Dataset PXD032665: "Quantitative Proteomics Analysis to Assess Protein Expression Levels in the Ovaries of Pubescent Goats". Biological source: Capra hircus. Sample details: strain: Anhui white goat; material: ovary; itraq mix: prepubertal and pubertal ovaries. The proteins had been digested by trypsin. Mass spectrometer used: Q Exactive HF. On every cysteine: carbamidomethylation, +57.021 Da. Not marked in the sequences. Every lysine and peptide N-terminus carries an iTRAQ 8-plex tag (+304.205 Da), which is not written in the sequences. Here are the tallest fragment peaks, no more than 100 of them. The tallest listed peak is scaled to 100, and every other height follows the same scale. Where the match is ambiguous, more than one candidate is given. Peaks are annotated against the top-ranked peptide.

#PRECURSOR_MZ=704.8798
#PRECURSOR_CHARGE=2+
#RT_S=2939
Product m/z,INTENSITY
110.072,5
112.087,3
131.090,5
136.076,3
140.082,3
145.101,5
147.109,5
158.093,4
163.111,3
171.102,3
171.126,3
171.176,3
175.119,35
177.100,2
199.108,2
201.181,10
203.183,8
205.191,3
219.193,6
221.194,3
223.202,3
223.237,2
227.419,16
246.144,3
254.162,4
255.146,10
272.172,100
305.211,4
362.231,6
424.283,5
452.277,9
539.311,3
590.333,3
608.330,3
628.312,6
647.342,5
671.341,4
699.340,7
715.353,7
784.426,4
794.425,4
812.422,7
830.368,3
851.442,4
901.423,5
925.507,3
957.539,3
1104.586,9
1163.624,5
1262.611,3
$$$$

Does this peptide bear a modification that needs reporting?
Modifications to report: none.

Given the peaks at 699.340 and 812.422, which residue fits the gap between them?
For a gap of 113.082, the match is leucine or isoleucine (L/I), with residue mass 113.084.

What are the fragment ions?
175.119: y(1), 272.172: y(2), 452.277: b(1), 539.311: b(2), 699.340: b(3), 812.422: b(4), 925.507: b(5), 158.093: y(1)-NH3, 254.162: y(2)-H2O, 255.146: y(2)-NH3, 794.425: b(4)-H2O, 424.283: a(1), 671.341: a(3), 784.426: a(4), 112.087: imm. R-NH3, 305.211: tag ion

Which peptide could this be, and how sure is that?
FSCLLPDPR (0.99)

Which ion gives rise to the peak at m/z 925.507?
That's b(5) at m/z 925.507, in other words the first 5 residues (FSCLL), charge 1+.

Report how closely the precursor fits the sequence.
Compared with the calculated m/z (704.8816), the error amounts to -2.6 ppm.

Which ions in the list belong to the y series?
y1 and y2.